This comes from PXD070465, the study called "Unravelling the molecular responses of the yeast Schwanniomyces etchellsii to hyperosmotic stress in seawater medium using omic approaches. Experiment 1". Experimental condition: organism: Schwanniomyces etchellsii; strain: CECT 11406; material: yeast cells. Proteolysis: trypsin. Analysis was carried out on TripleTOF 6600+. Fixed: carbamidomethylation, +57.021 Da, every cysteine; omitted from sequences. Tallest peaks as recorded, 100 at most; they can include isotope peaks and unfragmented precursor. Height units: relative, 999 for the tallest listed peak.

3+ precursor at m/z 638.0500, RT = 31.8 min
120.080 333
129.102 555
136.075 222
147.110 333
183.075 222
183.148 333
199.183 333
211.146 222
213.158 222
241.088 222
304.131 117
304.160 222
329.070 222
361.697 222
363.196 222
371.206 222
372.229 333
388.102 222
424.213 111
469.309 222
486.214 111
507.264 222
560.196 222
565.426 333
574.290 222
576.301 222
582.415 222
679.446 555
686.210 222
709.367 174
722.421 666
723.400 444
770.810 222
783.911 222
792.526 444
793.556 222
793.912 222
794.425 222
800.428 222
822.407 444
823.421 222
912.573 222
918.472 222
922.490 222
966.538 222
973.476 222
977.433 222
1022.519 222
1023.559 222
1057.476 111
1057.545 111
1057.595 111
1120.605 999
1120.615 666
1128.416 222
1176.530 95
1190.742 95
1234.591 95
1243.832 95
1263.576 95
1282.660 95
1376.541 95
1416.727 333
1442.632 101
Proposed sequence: LKNIPLIPGLMPITTYK (confidence 0.90)
Modifications: none
Elemental formula: C91H154N20O22S
Backbone bonds with an ion: 7 of 16
Precursor neutral mass: 1911.128 Da
Residues the ladder does not order: L1-I4, P5-L6, L10-M11, P12-Y16
Peak identities: 129.10 (y1-H2O+); 136.08 (Y immonium); 147.11 (y1+); 469.31 (b4+); 576.30 (int PITTY); 679.45 (b6+); 722.42 (y6+); 792.53 (b7+); 966.54 (y8+); 1023.56 (y9+); 1120.61 (y10+); 1190.74 (b11+)